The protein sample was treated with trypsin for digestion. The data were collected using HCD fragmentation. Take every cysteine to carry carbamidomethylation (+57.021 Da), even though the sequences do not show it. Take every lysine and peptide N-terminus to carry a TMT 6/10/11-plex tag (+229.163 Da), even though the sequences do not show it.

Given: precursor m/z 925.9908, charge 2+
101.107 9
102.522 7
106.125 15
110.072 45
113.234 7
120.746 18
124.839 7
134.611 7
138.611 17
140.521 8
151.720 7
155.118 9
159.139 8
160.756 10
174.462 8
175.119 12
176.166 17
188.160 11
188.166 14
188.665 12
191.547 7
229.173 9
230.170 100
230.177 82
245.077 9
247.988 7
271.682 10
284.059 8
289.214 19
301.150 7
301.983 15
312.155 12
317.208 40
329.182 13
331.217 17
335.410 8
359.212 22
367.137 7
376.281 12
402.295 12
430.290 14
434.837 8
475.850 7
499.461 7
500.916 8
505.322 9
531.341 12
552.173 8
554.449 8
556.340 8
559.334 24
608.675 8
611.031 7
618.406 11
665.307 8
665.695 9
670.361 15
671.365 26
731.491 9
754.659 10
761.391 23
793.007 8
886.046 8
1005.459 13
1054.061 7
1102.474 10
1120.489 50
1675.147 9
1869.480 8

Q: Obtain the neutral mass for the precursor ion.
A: Computed: 1849.967 Da. Method: (m/z − 1.00728) × 2.

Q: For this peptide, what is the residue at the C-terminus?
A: Lysine [K].

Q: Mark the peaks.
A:
tag ion 230.170
a1 289.214
b1 317.208
y1 376.281
a2 402.295
b2 430.290
y2 505.322
a3 531.341
b3 559.334
y3 618.406
y4 731.491
b5 761.391
b7 1005.459
b8-H2O 1102.474
b8 1120.489

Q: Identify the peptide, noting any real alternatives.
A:
* SLESDEDDILEK	very likely, 90%

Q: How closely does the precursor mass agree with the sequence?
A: Error +5.8 ppm vs. calculated m/z 925.9854.

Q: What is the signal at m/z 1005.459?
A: The peak at m/z 1005.459 is assigned to b7, which represents the first 7 residues (SLESDED), charge 1+.